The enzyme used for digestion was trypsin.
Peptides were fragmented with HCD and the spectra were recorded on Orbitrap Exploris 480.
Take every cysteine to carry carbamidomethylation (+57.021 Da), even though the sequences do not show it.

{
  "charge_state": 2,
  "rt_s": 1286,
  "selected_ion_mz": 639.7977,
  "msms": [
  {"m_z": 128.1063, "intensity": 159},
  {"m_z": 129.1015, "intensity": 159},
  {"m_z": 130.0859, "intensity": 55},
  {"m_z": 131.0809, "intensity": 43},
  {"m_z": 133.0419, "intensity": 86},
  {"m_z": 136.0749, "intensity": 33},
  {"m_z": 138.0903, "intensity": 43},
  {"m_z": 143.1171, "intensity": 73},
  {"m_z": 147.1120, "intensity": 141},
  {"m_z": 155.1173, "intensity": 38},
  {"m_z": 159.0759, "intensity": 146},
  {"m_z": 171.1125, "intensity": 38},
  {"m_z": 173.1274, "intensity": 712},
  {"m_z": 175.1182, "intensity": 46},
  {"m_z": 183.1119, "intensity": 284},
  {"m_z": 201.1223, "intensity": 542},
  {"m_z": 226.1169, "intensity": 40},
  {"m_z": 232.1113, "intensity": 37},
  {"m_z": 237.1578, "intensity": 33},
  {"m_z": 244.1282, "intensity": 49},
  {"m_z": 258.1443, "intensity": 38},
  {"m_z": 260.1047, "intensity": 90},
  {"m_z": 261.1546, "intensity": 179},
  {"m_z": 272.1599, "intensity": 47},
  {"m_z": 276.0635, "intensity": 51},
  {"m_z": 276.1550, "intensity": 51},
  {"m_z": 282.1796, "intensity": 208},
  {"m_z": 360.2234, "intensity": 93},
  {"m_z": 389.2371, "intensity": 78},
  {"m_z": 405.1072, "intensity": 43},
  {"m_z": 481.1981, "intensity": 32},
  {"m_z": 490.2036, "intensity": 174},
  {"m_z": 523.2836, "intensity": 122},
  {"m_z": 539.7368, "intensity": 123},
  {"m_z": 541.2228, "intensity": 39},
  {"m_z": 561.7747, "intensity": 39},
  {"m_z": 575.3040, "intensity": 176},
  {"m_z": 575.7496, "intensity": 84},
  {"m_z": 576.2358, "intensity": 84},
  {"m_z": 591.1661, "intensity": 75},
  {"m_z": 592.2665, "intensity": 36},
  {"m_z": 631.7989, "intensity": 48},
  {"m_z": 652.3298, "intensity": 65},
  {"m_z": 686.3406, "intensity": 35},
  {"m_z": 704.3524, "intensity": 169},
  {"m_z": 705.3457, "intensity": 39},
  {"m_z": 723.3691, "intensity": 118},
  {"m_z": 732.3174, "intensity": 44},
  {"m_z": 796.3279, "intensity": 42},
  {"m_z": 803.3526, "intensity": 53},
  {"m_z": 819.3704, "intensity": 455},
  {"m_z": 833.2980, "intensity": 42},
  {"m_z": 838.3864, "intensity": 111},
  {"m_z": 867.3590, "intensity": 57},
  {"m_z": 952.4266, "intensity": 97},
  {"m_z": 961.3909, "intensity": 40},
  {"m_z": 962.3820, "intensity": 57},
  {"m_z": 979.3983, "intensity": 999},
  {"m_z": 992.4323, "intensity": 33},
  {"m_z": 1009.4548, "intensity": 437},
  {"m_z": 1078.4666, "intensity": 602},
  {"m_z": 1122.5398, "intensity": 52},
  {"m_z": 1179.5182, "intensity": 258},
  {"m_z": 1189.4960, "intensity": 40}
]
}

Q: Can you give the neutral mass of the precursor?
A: Neutral mass: 1277.581 Da; formula: (m/z − 1.00728) × 2.

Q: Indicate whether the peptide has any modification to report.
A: No modification to report.

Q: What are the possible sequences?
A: VTVCDEGELEK
Estimated probability: 99%
Close rivals: none found

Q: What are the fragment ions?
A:
ion	m/z
y1-H2O	129.1015
y1-NH3	130.0859
imm. C(cam)	133.0419
y1	147.1120
a2	173.1274
b2-H2O	183.1119
b2	201.1223
internal-VC-CO	232.1113
y2-H2O	258.1443
internal-VC	260.1047
internal-CD	276.0635
y2	276.1550
b3-H2O	282.1796
y3	389.2371
internal-CDE	405.1072
y8-H2O^2+	481.1981
y8^2+	490.2036
y9^2+	539.7368
y5	575.3040
y7	819.3704
y8-H2O	961.3909
y8-NH3	962.3820
y8	979.3983
y9	1078.4666
y10	1179.5182

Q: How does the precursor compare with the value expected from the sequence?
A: The calculated m/z comes out at 639.7977, for an error of -0.1 ppm.

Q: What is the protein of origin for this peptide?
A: Serine/threonine-protein phosphatase 6 catalytic subunit (pph-6, Q09496), residues 9 to 19.

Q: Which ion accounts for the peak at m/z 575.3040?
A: The peak at m/z 575.3040 comes from y5, that is, the last 5 residues (GELEK), charge 1+.

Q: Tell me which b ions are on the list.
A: b2.